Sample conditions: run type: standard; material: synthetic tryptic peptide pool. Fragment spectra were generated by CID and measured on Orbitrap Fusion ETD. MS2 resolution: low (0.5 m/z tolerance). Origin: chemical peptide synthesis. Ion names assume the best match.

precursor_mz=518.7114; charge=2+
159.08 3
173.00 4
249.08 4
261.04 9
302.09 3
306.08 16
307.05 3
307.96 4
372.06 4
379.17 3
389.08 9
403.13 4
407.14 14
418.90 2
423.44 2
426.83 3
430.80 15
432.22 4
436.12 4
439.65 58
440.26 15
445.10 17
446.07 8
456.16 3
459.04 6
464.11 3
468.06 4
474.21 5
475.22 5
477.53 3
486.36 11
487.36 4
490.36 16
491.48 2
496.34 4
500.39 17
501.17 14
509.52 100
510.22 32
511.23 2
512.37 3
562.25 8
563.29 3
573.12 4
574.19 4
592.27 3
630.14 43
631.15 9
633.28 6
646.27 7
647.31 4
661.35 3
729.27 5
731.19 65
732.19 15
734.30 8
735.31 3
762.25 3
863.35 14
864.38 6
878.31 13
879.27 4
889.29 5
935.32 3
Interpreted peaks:
b(2) 159.08
b(3) 306.08
y(2) 307.96
a(4) 379.17
b(4)-H2O 389.08
b(4) 407.14
y(7)-H2O^2+ 430.80
y(7)^2+ 439.65
y(3) 445.10
b(5) 464.11
p-H2O^2+ 509.52
y(4) 573.12
b(6) 592.27
y(5) 630.14
y(5) isotope 631.15
b(7) 729.27
y(6) 731.19
y(6) isotope 732.19
y(7) 878.31
y(7) isotope 879.27
b(8) 889.29
y(8) 935.32
Possible identities:
* TGFTGQHC[+57.0215]E (almost certain, 99%)
PTMs: carbamidomethylation on C8
Monoisotopic mass: 1035.4080 Da
Explained intensity: 61%
Bond coverage: 8 of 8
Observed mass: 1035.408 Da
Residues the ladder does not order: none